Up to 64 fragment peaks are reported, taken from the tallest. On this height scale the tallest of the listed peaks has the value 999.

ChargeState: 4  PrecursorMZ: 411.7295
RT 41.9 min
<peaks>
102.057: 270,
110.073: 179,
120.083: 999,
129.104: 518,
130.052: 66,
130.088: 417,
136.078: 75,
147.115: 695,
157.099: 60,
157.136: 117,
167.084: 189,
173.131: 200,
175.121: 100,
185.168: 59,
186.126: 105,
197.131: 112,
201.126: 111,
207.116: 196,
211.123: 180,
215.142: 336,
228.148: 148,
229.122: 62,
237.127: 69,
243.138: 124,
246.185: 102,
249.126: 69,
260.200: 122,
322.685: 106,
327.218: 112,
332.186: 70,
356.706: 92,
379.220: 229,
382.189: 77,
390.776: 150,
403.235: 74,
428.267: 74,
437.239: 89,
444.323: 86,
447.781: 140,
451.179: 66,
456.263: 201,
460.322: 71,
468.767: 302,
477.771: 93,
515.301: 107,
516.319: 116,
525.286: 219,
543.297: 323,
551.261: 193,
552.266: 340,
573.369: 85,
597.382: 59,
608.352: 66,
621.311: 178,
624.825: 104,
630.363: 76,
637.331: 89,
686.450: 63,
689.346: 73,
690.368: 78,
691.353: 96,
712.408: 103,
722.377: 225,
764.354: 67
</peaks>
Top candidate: ARVESFELDHTIVK
Est. probability: 0.99
Modified residues: none
Molecular formula: C73H118N20O23
Precursor error: +12.8 ppm
Backbone bonds with an ion: 10 of 13
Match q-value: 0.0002
Protein match: S-ribosylhomocysteine lyase (luxS, A0A1D2LQ15)
Residues: 2-15
Observed mass: 1642.889 Da
Residues the ladder does not order: A1-R2, E7-L8, T11-I12
Assignments: 120.083 F immonium; 147.115 y1; 129.104 y1-H2O; 130.088 y1-NH3; 215.142 int. TI; 543.297 b5; 468.767 y8-H2O++; 102.057 E immonium; 525.286 b5-H2O; 456.263 b4; 211.123 b2-NH3; 110.073 H immonium; 228.148 b2; 243.138 int. EL; 197.131 int. TI-H2O; 327.218 b3; 201.126 int. VE-CO; 515.301 a5; 712.408 y6; 246.185 y2; 691.353 b12-NH3++; 477.771 y8++; 356.706 y6++; 690.368 b6; 428.267 a4; 460.322 y4; 229.122 int. VE; 597.382 y5

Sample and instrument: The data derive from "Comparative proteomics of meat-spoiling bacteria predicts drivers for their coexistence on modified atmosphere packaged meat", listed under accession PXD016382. Peptides were produced with trypsin as the protease. The spectra come from Q Exactive HF-X, and fragmentation was by HCD.